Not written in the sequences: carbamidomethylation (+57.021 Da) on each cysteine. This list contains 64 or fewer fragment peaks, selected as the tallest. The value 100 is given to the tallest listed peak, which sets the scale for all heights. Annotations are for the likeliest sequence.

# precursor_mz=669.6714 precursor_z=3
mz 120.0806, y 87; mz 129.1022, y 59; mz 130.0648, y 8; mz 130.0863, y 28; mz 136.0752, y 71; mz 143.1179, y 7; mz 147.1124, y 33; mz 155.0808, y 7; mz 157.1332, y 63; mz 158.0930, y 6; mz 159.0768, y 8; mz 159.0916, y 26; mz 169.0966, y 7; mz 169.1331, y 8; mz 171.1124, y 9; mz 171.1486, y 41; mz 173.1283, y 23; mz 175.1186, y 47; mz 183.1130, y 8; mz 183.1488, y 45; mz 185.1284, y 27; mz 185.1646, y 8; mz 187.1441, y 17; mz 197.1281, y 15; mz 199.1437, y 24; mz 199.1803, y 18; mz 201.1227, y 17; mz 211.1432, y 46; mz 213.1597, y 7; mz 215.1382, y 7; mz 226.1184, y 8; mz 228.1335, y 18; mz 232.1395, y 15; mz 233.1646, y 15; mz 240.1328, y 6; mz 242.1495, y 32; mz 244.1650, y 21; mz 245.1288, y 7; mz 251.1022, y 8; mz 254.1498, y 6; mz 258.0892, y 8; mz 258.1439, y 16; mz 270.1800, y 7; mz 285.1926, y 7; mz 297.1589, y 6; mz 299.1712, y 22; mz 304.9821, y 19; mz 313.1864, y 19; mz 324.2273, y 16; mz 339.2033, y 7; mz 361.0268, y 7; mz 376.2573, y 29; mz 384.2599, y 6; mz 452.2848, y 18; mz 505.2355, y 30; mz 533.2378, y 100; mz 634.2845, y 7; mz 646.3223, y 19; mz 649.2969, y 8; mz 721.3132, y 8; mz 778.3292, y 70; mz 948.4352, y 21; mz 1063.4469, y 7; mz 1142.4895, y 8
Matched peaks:
175.1186: y1 +R
232.1395: y2 +G
505.2355: y5 +GSE
634.2845: y6 +E
721.3132: y7 +S
778.3292: y8 +G
948.4352: y10 +GI
199.1437: b2 +VV
270.1800: b3 +A
158.0930: y1-NH3
339.2033: b4-H2O
452.2848: b5-H2O
171.1486: a2
228.1335: int. GIG
240.1328: int. VAS-H2O
258.1439: int. VAS
Proposed peptide: VVASLLTLM[+15.9949]DGIGSEGSEGR (confidence 99%)
PTMs: oxidation on M9
Chemical formula: C83H143N23O32S
Monoisotopic mass: 2005.9990 Da
Precursor mass error: -3.3 ppm
Intensity explained: 25%
Bonds covered: 9 of 19
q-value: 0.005
Protein: ATPase family gene 2 protein homolog A (Afg2a, Q3UMC0)
Residues: 473-492
Protein's organism: Mus musculus

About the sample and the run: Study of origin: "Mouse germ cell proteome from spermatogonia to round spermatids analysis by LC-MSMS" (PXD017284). In terms of species, the sample is from Mus musculus. Recorded for this sample: material: male germ cells; fraction: fraction 4. Protease: trypsin. The spectra come from Q Exactive HF, and fragmentation was by HCD.